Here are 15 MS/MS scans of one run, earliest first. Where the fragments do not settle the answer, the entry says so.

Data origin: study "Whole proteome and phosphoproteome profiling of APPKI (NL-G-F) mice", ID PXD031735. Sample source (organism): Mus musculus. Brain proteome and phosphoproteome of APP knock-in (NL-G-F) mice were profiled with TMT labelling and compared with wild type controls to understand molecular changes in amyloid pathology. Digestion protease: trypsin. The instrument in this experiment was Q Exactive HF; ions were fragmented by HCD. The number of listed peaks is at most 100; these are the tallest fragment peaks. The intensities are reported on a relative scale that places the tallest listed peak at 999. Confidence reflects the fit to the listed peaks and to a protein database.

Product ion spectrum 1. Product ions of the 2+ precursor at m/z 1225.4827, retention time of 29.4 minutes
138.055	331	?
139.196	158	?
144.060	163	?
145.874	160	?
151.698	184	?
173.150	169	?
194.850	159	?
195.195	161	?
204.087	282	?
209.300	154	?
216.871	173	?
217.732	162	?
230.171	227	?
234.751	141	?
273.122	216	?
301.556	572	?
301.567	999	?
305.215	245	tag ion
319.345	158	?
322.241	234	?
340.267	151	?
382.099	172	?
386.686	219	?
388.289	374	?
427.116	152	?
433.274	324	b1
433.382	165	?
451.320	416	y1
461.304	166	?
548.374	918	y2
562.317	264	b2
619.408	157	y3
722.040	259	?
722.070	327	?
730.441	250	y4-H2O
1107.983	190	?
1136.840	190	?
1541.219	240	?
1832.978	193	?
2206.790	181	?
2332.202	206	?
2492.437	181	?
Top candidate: [+304.2071]-QES[+79.9663]S[+79.9663]DDDDDDDEAPK[+304.2071] selected as M+1
Reliability: 0.70

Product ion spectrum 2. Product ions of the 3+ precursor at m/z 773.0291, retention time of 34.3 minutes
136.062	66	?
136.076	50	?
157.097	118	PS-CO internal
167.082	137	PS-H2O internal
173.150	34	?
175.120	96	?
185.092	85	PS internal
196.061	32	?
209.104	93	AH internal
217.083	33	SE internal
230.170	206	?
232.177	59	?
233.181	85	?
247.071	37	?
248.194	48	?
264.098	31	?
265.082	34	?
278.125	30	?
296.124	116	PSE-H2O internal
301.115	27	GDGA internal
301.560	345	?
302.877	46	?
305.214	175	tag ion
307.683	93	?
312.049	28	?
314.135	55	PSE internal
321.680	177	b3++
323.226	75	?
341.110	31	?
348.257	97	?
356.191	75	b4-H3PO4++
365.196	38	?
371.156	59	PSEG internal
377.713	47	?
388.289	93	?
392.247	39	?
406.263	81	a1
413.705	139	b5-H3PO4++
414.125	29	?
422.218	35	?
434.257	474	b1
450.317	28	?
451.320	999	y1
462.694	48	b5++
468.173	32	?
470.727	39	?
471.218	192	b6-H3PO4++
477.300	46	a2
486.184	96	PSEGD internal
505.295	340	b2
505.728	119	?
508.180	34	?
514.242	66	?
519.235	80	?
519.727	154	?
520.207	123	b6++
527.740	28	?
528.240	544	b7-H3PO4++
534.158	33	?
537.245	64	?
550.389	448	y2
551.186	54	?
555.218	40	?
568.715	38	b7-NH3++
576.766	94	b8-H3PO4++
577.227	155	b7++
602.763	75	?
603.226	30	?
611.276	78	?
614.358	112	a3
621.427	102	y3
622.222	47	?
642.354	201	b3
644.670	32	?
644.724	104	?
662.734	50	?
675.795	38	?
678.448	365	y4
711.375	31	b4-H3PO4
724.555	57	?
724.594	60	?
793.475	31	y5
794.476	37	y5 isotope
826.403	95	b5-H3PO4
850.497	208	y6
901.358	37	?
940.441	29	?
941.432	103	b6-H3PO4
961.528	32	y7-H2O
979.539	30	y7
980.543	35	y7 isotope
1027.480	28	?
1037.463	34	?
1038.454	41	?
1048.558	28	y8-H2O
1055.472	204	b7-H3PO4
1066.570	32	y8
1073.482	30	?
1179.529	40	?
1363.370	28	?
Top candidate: [+304.2071]-EAHS[+79.9663]DDNPSEGDGAVK[+304.2071] selected as M+1
Reliability: 0.99
Bond coverage: 14 of 15

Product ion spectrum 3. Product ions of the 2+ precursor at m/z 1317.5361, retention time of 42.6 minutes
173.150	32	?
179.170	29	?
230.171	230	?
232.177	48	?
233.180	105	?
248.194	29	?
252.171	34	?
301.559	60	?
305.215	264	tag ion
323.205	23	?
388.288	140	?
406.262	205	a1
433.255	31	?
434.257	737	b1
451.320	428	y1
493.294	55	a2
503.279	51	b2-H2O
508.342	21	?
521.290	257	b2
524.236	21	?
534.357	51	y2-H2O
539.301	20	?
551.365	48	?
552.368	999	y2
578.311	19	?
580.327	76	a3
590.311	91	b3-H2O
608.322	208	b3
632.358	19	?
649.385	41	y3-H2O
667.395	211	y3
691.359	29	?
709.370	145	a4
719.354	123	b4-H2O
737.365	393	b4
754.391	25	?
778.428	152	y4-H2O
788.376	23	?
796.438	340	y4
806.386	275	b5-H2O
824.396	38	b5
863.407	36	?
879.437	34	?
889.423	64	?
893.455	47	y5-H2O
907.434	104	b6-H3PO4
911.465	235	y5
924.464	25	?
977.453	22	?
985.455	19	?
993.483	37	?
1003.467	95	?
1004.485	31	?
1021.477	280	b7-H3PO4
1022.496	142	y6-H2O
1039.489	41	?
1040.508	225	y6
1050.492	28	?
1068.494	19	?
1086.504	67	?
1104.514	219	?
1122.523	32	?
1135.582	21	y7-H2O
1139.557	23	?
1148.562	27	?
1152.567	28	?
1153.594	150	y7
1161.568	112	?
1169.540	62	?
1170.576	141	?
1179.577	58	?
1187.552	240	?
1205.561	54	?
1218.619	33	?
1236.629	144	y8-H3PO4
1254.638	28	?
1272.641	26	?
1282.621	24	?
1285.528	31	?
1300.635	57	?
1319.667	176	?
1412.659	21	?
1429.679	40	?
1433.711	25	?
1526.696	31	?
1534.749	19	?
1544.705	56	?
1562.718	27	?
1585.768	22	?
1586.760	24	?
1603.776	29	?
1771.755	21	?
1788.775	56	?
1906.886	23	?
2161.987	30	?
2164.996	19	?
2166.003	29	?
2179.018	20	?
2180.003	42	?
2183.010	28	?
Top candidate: [+304.2071]-ESSEST[+79.9663]NT[+79.9663]T[+79.9663]IEDEDTK[+304.2071]
Reliability: 0.90
Mass error: +0.3 ppm
Bond coverage: 12 of 15

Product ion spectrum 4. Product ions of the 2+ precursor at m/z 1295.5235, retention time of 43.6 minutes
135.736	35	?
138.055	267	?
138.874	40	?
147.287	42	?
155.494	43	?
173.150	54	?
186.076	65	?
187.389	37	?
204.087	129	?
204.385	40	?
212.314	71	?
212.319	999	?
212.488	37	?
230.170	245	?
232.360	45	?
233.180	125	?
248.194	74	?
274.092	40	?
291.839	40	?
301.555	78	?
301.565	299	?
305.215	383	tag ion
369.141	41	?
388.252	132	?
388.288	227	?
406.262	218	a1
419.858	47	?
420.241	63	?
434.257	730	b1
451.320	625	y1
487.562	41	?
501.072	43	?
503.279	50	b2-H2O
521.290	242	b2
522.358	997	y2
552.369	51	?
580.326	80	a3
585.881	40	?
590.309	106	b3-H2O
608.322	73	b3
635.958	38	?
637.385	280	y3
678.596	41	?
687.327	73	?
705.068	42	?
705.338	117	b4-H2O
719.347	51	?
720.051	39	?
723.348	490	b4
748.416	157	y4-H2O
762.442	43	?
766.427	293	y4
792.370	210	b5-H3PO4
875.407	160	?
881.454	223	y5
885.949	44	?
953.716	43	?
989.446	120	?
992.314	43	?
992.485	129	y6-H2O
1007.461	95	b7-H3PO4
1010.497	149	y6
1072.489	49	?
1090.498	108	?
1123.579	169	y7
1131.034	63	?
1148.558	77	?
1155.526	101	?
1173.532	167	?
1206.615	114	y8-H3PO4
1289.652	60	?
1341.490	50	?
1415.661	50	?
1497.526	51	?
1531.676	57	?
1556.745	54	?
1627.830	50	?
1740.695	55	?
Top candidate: [+304.2071]-ESSDS[+79.9663]TNT[+79.9663]T[+79.9663]IEDEDAK[+304.2071]
Reliability: 0.60
Alternatives: [+304.2071]-ESSDST[+79.9663]NT[+79.9663]T[+79.9663]IEDEDAK[+304.2071] (0.30); [+304.2071]-ESSDS[+79.9663]T[+79.9663]NTT[+79.9663]IEDEDAK[+304.2071] (0.05)

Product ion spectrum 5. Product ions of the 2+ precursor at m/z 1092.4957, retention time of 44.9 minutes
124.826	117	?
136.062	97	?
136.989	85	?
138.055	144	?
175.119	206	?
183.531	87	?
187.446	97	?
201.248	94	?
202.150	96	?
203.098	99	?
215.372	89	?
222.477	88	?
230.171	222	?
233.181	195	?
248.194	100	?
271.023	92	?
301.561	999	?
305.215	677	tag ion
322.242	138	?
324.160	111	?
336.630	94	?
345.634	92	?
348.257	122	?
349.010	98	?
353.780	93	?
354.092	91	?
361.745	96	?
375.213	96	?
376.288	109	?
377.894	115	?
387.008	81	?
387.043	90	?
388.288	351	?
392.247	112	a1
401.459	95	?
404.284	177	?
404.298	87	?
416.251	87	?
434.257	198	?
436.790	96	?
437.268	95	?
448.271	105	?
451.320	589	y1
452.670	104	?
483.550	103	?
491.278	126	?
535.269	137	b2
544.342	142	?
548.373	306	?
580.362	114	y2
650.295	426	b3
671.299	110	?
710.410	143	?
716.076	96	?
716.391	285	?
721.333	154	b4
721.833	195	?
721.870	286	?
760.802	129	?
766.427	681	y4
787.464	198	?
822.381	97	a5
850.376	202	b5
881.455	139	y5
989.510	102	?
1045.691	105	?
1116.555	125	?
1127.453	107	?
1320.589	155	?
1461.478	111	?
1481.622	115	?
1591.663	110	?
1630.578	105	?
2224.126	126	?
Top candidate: [+304.2071]-DDDAET[+79.9663]GLTDGEEK[+304.2071] selected as M+1
Reliability: 0.70
Alternatives: [+304.2071]-DDDAETGLT[+79.9663]DGEEK[+304.2071] selected as M+1 (0.15)

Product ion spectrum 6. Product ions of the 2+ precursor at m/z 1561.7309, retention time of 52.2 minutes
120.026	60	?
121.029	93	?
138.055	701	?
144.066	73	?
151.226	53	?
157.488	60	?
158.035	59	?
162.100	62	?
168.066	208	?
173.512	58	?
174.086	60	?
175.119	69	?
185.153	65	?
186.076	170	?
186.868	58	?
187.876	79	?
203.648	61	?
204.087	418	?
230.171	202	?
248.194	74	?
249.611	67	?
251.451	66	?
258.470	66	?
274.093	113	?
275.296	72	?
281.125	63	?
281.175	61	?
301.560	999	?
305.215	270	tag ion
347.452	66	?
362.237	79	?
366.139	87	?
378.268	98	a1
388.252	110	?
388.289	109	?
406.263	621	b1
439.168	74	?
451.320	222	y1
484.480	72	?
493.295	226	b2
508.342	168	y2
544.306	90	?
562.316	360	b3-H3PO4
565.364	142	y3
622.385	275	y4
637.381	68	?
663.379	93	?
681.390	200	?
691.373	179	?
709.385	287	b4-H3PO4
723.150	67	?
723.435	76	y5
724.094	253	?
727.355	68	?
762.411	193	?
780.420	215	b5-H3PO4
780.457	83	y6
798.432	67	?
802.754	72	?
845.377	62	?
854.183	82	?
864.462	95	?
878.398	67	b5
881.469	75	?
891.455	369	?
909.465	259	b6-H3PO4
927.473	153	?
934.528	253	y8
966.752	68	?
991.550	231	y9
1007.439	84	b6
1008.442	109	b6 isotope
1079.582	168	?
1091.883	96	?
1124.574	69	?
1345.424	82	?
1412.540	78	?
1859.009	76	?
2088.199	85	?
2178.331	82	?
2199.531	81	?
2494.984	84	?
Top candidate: [+304.2071]-TSS[+79.9663]FAEPGGGGGGGGGGPGGSASGPGGTGGGK[+304.2071] selected as M+1
Reliability: 0.85
Bond coverage: 12 of 31

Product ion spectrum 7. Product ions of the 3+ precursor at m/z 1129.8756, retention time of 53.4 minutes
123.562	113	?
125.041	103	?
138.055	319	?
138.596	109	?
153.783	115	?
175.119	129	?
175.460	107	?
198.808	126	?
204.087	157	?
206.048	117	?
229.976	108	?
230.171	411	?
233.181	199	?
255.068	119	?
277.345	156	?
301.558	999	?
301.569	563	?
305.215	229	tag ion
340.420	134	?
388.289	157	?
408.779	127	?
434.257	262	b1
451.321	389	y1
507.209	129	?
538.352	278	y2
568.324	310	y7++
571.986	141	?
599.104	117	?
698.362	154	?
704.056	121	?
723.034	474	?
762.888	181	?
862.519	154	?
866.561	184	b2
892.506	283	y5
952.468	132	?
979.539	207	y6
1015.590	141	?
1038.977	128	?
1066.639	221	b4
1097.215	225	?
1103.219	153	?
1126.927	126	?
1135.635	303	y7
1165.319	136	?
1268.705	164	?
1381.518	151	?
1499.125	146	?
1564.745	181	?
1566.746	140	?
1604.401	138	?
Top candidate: [+304.2071]-EK[+304.2071]AEEEGGS[+79.9663]EEEGSDRSPQESK[+304.2071] selected as M+1
Reliability: 0.65
Alternatives: [+304.2071]-EK[+304.2071]AEEEGGSEEEGS[+79.9663]DRSPQESK[+304.2071] selected as M+1 (0.25)

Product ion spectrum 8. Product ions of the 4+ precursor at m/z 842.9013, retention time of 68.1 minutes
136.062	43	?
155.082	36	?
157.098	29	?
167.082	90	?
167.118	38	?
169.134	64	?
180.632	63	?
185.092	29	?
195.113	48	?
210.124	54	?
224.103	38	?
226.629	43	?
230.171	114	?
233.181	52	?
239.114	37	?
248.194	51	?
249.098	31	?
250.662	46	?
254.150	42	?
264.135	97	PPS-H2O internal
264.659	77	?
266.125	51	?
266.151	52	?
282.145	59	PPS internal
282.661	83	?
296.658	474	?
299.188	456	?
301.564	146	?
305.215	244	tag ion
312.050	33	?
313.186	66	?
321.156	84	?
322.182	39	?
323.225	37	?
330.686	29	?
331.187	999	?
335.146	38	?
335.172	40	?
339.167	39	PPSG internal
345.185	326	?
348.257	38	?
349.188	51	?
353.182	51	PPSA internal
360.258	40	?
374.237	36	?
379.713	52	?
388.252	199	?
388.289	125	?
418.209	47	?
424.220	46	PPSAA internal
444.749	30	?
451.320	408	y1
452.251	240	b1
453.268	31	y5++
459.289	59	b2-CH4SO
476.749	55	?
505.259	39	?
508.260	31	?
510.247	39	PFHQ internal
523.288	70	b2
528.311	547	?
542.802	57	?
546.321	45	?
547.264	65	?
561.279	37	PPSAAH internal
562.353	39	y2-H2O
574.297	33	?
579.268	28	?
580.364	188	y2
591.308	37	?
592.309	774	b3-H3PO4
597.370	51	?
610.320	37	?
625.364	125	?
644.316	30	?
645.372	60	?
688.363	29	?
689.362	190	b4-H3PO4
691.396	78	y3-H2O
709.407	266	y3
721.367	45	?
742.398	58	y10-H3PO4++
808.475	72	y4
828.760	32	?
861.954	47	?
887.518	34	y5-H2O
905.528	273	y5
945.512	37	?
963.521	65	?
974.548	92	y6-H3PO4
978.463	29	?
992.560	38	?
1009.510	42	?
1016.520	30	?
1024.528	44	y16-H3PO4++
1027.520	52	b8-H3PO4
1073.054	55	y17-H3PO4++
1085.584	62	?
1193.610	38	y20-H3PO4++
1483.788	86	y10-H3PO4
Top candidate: [+304.2071]-M[+15.9949]AS[+79.9663]PPPSGPPSAAHTPFHQS[+79.9663]PVEEK[+304.2071] selected as M+1
Reliability: 0.95
Bond coverage: 7 of 24

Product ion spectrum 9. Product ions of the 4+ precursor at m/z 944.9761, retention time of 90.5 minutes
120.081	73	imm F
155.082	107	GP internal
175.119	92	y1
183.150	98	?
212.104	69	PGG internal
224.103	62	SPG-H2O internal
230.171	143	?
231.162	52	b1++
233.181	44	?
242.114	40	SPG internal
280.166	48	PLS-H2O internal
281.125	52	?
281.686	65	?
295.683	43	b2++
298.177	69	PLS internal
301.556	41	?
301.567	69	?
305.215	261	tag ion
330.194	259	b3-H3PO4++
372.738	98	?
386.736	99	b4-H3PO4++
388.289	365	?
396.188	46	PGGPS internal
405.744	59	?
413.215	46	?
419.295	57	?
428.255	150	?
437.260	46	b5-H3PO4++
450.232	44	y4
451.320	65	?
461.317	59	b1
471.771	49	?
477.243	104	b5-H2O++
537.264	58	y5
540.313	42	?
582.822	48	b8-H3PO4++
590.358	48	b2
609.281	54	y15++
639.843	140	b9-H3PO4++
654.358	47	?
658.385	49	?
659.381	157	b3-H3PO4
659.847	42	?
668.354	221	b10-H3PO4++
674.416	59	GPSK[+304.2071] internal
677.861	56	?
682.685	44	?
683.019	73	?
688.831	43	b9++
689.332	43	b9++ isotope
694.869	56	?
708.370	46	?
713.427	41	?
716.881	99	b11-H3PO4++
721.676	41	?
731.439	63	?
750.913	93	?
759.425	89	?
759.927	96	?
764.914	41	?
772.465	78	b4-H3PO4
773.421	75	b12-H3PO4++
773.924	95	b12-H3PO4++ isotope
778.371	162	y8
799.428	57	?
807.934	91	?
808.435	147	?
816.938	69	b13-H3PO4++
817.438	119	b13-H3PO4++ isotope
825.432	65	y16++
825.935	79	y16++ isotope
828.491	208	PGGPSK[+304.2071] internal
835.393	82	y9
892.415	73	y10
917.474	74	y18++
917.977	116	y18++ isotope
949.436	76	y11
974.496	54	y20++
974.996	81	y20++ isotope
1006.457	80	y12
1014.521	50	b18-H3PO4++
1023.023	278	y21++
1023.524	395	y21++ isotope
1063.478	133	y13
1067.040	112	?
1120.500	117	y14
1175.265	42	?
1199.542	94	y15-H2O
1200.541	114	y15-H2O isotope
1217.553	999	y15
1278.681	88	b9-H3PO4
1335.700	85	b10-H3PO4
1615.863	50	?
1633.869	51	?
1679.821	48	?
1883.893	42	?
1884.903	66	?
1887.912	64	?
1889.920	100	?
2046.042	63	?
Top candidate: [+304.2071]-RES[+79.9663]LTSFGNGPLSPGGPSK[+304.2071]PGGGGGGPGSSSTSR selected as M+2
Reliability: 0.99
Bond coverage: 18 of 33

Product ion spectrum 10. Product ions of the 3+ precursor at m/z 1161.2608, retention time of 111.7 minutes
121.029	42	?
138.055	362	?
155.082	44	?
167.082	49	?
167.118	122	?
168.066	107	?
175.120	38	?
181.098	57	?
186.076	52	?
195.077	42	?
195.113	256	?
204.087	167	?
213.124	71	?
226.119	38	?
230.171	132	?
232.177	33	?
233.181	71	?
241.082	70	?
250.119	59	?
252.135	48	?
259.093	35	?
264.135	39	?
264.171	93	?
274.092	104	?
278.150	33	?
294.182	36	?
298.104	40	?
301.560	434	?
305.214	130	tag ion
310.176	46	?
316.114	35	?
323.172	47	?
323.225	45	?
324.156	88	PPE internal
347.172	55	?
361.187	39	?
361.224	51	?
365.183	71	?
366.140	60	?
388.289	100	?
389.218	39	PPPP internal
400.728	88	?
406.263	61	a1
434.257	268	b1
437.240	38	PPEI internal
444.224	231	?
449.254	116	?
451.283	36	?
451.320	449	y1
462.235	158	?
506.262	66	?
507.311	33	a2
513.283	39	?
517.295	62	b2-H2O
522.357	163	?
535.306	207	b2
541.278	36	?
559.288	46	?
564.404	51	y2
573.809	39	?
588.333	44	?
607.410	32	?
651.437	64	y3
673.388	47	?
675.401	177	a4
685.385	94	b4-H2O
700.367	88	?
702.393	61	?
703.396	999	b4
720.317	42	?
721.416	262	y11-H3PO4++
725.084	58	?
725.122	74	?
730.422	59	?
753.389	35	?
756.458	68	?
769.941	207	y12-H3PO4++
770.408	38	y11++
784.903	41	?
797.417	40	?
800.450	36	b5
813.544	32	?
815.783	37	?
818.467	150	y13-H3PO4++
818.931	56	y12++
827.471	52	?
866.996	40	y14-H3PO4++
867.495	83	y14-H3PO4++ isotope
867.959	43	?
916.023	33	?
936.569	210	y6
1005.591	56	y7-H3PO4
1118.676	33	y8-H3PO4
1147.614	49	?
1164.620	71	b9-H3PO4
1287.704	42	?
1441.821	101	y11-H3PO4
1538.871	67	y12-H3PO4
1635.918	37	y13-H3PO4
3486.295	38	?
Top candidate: [+304.2071]-ETPAPPPST[+79.9663]PPPPPPPPPEIS[+79.9663]PSTSLK[+304.2071] selected as M+1
Reliability: 0.75
Alternatives: [+304.2071]-ETPAPPPS[+79.9663]TPPPPPPPPPEIS[+79.9663]PSTSLK[+304.2071] selected as M+1 (0.25)

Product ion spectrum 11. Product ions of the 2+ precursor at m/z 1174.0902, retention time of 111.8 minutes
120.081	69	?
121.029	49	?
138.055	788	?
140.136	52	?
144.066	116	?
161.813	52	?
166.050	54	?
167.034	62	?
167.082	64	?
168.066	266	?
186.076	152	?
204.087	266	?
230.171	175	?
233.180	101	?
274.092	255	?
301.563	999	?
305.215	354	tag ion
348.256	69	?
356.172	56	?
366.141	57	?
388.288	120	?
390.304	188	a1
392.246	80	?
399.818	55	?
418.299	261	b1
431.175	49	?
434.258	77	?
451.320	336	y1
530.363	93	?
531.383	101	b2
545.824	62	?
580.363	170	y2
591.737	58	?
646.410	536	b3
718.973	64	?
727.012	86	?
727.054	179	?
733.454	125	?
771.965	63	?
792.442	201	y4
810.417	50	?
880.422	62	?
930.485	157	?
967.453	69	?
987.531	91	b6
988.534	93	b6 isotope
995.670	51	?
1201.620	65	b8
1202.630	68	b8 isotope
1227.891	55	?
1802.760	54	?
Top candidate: [+304.2071]-LLDPEDVDVSS[+79.9663]PDEK[+304.2071] selected as M+1
Reliability: 0.65
Alternatives: [+304.2071]-LLDPEDVDVS[+79.9663]SPDEK[+304.2071] selected as M+1 (0.25)

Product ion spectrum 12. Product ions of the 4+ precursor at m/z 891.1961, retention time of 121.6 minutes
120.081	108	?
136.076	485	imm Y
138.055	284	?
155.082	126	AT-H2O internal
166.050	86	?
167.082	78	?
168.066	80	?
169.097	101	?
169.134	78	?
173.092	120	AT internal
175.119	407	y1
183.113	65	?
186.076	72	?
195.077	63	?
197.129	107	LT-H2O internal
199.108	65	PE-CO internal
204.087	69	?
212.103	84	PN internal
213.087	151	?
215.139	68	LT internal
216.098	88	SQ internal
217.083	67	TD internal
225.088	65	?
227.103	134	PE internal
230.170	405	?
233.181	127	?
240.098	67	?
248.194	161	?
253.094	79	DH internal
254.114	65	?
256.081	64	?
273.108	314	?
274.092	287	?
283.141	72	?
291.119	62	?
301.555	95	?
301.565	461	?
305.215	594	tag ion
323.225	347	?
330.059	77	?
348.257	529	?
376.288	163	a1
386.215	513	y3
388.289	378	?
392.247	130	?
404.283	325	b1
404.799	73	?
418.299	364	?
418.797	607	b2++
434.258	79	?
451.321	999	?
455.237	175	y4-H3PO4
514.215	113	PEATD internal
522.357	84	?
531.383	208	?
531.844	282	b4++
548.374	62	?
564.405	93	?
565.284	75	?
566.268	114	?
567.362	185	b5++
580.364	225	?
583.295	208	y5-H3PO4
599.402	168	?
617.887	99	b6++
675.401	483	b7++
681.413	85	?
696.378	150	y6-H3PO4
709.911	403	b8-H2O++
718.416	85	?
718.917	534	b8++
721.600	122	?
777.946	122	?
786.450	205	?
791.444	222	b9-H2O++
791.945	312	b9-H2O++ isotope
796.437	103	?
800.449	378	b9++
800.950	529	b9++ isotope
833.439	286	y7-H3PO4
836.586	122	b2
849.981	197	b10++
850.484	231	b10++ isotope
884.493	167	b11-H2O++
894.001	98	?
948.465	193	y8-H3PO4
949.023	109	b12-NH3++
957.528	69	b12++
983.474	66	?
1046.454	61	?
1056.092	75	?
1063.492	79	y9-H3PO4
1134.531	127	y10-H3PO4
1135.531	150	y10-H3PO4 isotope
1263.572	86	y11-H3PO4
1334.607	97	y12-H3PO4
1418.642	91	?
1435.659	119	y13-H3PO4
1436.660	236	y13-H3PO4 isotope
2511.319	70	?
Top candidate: [+304.2071]-VK[+304.2071]PEATDSYVSQLTAEADDHLQS[+79.9663]PNR selected as M+2
Reliability: 0.99
Bond coverage: 12 of 25

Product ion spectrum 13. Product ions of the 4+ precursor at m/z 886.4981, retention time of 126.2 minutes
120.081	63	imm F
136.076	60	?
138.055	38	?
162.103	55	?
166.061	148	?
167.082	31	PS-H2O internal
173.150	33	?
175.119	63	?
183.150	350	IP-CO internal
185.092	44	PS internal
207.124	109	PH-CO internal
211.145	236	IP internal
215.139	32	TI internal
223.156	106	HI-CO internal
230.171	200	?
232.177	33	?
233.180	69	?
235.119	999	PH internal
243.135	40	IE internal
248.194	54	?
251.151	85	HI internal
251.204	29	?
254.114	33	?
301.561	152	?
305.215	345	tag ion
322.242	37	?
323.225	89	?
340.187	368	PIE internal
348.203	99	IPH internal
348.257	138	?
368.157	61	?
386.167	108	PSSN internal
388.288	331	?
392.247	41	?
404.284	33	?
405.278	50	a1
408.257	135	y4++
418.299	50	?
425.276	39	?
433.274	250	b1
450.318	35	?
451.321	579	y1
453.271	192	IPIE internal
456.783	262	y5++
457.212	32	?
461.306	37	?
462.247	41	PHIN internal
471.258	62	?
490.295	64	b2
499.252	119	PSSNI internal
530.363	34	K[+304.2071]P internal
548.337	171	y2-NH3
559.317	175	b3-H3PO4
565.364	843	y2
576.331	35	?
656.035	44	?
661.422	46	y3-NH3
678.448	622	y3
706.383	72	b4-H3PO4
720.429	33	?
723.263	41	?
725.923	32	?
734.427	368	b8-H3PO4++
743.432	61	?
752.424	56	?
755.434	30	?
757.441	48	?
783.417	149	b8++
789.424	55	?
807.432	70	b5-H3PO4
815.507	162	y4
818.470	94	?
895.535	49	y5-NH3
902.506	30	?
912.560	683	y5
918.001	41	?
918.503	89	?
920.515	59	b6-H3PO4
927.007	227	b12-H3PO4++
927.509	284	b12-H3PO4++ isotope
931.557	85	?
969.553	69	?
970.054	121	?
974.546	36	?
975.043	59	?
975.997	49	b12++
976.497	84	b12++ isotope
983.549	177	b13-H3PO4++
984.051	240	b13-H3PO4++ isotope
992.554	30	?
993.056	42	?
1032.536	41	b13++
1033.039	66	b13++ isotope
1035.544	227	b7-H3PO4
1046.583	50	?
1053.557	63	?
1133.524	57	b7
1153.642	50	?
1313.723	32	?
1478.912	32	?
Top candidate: [+304.2071]-QGS[+79.9663]FTIDK[+304.2071]PSSNIPIELIPHINK[+304.2071] selected as M+2
Reliability: 0.95
Bond coverage: 11 of 22

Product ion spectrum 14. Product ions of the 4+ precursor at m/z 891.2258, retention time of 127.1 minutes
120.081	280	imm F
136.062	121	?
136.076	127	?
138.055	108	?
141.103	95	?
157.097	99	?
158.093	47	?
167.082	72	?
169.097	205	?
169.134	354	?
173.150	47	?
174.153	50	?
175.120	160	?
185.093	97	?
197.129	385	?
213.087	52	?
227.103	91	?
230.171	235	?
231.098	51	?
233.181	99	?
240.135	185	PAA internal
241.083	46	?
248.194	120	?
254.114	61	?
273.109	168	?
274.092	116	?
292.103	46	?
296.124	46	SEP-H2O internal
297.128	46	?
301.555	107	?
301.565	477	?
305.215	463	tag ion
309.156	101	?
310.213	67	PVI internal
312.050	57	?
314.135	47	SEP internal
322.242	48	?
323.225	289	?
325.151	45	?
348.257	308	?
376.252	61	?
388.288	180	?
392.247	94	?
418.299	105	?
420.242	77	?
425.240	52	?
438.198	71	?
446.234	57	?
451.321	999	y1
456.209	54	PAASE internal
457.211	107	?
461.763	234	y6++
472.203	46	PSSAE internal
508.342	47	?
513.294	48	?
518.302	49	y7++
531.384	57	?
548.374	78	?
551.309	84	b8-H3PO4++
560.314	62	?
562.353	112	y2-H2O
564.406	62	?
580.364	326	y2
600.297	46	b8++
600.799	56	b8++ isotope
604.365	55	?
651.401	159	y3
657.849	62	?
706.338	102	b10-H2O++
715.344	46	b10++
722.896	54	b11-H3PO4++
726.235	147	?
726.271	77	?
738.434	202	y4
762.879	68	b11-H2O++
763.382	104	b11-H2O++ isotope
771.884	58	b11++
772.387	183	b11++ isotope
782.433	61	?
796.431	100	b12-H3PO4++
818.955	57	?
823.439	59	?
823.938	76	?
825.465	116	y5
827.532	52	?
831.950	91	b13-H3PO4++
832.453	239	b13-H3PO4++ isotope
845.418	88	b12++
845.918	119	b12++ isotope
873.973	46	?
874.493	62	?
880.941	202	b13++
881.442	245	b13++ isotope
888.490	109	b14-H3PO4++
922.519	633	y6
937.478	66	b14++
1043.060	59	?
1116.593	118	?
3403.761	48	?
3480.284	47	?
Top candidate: [+304.2071]-RRGSGS[+79.9663]VDETLFALPAASEPVIPSSAEK[+304.2071] selected as M+2
Reliability: 0.50
Alternatives: [+304.2071]-RRGS[+79.9663]GSVDETLFALPAASEPVIPSSAEK[+304.2071] selected as M+2 (0.35); [+304.2071]-RRGSGSVDET[+79.9663]LFALPAASEPVIPSSAEK[+304.2071] selected as M+2 (0.05)

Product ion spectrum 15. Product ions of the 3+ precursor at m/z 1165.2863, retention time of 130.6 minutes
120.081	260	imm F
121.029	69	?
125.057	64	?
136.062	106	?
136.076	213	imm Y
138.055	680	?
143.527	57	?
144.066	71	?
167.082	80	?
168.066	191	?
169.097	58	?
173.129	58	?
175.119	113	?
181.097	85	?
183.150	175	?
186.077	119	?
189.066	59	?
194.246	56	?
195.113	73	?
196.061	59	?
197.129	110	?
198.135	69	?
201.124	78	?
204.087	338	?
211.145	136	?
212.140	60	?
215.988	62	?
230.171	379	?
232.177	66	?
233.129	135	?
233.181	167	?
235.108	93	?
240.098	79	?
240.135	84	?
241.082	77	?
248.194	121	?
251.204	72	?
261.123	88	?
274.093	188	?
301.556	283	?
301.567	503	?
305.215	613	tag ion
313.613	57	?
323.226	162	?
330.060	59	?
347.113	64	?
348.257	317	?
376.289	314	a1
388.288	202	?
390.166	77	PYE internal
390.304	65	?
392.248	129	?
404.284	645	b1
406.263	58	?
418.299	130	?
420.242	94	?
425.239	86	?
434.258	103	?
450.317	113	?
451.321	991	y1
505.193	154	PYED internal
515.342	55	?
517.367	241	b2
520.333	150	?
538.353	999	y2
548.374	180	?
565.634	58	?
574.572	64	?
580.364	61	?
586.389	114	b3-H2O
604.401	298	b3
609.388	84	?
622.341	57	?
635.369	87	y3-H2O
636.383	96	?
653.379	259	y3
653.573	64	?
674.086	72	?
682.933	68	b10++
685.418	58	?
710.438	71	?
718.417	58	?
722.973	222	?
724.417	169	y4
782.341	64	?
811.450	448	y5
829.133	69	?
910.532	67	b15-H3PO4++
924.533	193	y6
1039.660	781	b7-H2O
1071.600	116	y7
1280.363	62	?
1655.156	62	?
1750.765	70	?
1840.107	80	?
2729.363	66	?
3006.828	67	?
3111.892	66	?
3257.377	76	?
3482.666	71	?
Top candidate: [+304.2071]-VLSPLRSPPLLGSES[+79.9663]PYEDFLSADSK[+304.2071] selected as M+1
Reliability: 0.60
Alternatives: [+304.2071]-VLSPLRS[+79.9663]PPLLGSESPYEDFLSADSK[+304.2071] selected as M+1 (0.20); [+304.2071]-VLSPLRSPPLLGS[+79.9663]ESPYEDFLSADSK[+304.2071] selected as M+1 (0.10)